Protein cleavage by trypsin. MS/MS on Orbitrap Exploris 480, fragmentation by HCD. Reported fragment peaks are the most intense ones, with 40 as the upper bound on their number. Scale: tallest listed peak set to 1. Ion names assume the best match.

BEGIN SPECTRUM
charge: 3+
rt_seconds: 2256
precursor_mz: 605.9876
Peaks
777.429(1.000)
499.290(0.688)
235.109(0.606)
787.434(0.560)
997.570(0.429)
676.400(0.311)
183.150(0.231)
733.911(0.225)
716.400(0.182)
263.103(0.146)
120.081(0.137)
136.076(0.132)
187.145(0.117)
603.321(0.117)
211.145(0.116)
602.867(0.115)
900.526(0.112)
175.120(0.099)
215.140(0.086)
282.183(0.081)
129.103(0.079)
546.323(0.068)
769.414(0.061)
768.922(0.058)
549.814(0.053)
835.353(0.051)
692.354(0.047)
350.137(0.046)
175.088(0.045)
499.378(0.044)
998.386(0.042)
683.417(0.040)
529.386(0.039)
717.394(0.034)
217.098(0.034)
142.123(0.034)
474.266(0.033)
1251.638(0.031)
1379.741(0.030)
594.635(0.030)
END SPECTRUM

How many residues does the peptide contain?
14 residues long.

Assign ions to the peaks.
777.429 y12(2+)
235.109 a2
676.400 y10(2+)
733.911 y11(2+)
263.103 b2
120.081 imm. F
136.076 imm. Y
602.867 y9(2+)
175.120 y1
546.323 y8(2+)
768.922 y12-NH3(2+)
350.137 b3
529.386 y4

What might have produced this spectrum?
DFSDFINRYELLKR
ID confidence: high

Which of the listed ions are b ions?
b2 and b3.

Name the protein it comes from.
Peptidoglycan DD-metalloendopeptidase family protein (GFC01_14750, A0A6N7ITP0, Desulfofundulus thermobenzoicus), residues 103 to 116; number of other genes with the same peptide: 1.

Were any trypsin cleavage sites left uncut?
The count is 2, after R8 and K13.